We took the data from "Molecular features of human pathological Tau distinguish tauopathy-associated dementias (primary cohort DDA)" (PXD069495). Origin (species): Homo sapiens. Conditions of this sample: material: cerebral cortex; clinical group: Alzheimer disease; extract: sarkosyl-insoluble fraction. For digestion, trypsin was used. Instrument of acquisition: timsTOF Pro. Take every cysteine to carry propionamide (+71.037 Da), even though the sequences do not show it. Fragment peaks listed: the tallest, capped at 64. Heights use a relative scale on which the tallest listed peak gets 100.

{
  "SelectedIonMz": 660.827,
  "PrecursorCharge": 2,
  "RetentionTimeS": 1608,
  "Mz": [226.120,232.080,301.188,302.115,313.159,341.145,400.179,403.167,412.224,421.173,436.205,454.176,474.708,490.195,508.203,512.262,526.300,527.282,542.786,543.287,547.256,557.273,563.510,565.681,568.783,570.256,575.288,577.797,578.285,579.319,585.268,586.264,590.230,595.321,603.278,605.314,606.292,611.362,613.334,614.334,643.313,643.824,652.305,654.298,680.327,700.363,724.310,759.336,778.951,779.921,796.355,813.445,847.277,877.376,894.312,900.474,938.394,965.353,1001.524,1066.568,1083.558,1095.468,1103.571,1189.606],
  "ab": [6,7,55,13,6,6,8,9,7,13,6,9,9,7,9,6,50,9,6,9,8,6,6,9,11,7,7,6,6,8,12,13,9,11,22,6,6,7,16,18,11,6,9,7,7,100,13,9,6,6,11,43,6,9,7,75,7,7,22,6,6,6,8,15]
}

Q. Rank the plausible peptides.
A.
  MSTTSISSPQPGK | confident, 99%

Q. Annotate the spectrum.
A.
301.188	y3+
526.300	y5+
613.334	y6+
700.363	y7+
813.445	y8+
900.474	y9+
1001.524	y10+
1189.606	y12+
421.173	b4+
508.203	b5+
412.224	y4-NH3+
595.321	y6-H2O+
542.786	y11-H2O++
543.287	y11-NH3++
302.115	b3-H2O+
403.167	b4-H2O+
490.195	b5-H2O+
603.278	b6-H2O+
652.305	precursor-NH3++
226.120	PQ internal
400.179	SSPQ internal